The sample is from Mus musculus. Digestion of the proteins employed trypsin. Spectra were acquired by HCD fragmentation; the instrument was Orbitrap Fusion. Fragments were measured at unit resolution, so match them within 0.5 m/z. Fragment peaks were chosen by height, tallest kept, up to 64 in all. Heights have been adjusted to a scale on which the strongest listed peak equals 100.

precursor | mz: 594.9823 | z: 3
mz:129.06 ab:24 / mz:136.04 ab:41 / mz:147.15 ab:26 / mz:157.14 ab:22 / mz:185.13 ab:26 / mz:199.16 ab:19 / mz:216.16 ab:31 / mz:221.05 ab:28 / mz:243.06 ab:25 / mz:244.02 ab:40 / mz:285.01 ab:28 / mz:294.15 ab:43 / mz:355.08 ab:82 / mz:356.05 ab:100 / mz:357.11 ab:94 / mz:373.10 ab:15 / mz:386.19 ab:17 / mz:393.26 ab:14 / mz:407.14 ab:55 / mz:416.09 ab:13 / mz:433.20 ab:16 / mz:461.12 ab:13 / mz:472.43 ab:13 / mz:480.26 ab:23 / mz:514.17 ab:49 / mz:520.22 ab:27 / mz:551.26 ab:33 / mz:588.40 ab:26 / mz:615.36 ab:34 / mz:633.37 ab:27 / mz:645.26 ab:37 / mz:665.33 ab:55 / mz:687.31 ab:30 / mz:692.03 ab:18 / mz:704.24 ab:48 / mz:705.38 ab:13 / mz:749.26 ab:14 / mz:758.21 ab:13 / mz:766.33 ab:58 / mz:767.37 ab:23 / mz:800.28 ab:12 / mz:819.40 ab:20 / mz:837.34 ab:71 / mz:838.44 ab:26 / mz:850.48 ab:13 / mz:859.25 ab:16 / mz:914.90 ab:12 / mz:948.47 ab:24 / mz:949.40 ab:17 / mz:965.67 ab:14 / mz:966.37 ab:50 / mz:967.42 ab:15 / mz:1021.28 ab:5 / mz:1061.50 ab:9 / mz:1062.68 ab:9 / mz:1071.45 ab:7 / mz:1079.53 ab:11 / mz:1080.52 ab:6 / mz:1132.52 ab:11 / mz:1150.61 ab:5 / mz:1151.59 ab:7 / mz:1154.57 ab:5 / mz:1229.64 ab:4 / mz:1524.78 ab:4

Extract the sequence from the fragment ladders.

The precursor ion (m/z 594.9823, charge 3+) has a neutral mass of 1781.925 Da.

y series read C-terminus first; origin at water plus a proton (19.018):
y1 147.15: +128.13 = K/Q
y2 294.15: +147.00 = F
y3 393.26: +99.11 = V
y4 480.26: +87.00 = S
y5 551.26: +71.00 = A
y6 665.33: +114.07 = N
y7 766.33: +101.00 = T
y8 837.34: +71.01 = A
y9 966.37: +129.03 = E
y10 1079.53: +113.16 = L/I
y11 1150.61: +71.08 = A
MH+ minus the last y ion: 632.32 = a gap (residues unknown)

In the b series, reading runs from the N-terminus and begins at a proton (1.007):
b2 244.02: +243.01 = a gap consistent with D + K/Q, or E + N, or G + W, or R + S
b3 407.14: +163.12 = Y
b4 520.22: +113.08 = L/I
b5 633.37: +113.15 = L/I
b6 704.24: +70.87 = A

Putting the steps together: [gap 243.01]YLLALEATNASVF(K/Q). This is not a full sequence. Leu and Ile weigh the same, so both are written L.

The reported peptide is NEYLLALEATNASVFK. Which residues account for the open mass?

243.01: NE, 243.086 by calculation
The peptide's calculated mass is 1781.920 Da.

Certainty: 99%
Peak identities: y1+ at 147.15; y2+ at 294.15; y3+ at 393.26; y4+ at 480.26; y5+ at 551.26; y6+ at 665.33; y7+ at 766.33; y8+ at 837.34; y9+ at 966.37; y10+ at 1079.53; y11+ at 1150.61; b2+ at 244.02; b3+ at 407.14; b4+ at 520.22; b5+ at 633.37; b6+ at 704.24; y1-H2O+ at 129.06; y7-NH3+ at 749.26; y9-H2O+ at 948.47; y10-H2O+ at 1061.50; y11-H2O+ at 1132.52; b5-H2O+ at 615.36; b7-NH3+ at 800.28; a2+ at 216.16; b15++ or y8-H2O+ at 819.40; Y immonium at 136.04; b6+ M+1 at 705.38; y7+ M+1 at 767.37; y8+ M+1 at 838.44; y9-H2O+ M+1 at 949.40; y9+ M+1 at 967.42; y10+ M+1 at 1080.52